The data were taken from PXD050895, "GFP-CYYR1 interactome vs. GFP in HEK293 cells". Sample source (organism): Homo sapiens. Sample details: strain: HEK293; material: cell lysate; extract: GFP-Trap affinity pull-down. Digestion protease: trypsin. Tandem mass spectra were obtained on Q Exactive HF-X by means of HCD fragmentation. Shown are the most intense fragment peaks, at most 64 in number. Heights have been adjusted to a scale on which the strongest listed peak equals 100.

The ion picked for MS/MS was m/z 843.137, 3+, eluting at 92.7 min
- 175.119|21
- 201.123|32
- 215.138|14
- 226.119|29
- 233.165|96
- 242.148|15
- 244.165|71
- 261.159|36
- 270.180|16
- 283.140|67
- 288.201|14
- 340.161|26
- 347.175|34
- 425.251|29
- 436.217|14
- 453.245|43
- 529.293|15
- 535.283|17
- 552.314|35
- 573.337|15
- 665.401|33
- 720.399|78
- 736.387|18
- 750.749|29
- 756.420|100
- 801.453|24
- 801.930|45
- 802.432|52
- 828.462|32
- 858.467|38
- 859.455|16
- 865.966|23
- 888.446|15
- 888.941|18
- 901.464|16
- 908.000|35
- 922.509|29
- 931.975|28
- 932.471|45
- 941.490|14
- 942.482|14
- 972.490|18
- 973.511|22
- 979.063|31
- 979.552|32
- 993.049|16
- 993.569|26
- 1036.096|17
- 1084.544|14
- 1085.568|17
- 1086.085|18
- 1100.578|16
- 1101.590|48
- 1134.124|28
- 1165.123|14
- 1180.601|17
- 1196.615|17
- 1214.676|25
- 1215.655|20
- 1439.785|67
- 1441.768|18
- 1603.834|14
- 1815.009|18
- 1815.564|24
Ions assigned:
mz,ion
244.165,y2 +PK
347.175,y3 +C
573.337,y5 +II
801.453,y7 +LD
1101.590,y10 +GDK
1214.676,y11 +I
1439.785,y13 +PQ
720.399,y13 2+
801.930,y14 2+ +Y
858.467,y15 2+ +L
1815.009,y16 +V
908.000,y16 2+
993.049,y18 2+ +GL
1134.124,y21 2+ +PGQ
756.420,y21 3+
261.159,b2 +FL
233.165,a2
270.180,int. GLV
283.140,int. PGQ
340.161,int. PGQG
453.245,int. PGQGL
552.314,int. PGQGLV
802.432,y14 2+ M+1
Proposed sequence: FLPGQGLVLYPQIGDKLDIICPK
Probability: 99%
Modified residues: none
Chemical formula: C119H191N27O31S
Bond coverage: 12 of 22
Measured neutral mass: 2526.389 Da